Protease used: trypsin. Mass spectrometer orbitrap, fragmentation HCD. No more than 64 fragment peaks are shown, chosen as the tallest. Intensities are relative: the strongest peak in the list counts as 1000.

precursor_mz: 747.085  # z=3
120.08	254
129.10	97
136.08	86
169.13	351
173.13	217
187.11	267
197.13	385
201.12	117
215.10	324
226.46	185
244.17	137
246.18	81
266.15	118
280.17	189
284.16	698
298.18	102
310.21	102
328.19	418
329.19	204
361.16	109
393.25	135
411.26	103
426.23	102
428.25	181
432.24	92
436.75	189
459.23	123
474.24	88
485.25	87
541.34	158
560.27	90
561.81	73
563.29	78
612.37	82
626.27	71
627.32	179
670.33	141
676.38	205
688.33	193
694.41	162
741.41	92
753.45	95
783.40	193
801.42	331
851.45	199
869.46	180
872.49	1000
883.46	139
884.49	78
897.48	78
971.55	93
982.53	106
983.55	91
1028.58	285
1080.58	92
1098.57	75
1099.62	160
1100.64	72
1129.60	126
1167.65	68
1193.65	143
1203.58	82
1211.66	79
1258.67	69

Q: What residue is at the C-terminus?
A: K, lysine.

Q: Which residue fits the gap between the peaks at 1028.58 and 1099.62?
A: The residue mass of alanine (A) is 71.04, which matches the gap of 71.04.

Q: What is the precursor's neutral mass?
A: It is 2238.233 Da, since (m/z − 1.00728) × 3 gives that value.

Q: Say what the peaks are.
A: 246.18 -> y2, 432.24 -> y4, 563.29 -> y5, 676.38 -> y6, 872.49 -> y8, 436.75 -> y8(2+), 971.55 -> y9, 1028.58 -> y10, 1099.62 -> y11, 201.12 -> b2, 329.19 -> b3, 428.25 -> b4, 541.34 -> b5, 612.37 -> b6, 741.41 -> b7, 869.46 -> b8, 1211.66 -> b12, 129.10 -> y1-H2O, 897.48 -> y18-H2O(2+), 1193.65 -> b12-H2O, 173.13 -> a2, 310.21 -> PVL internal, 627.32 -> PVLMAD internal

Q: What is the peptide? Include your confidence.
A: SLQVLAEQLSAAGVPVLMADVK
ID confidence: 99%
Could also be: none

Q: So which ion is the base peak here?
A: Assignment for m/z 872.49: y8, i.e. the last 8 residues (PVLMADVK), charge 1+.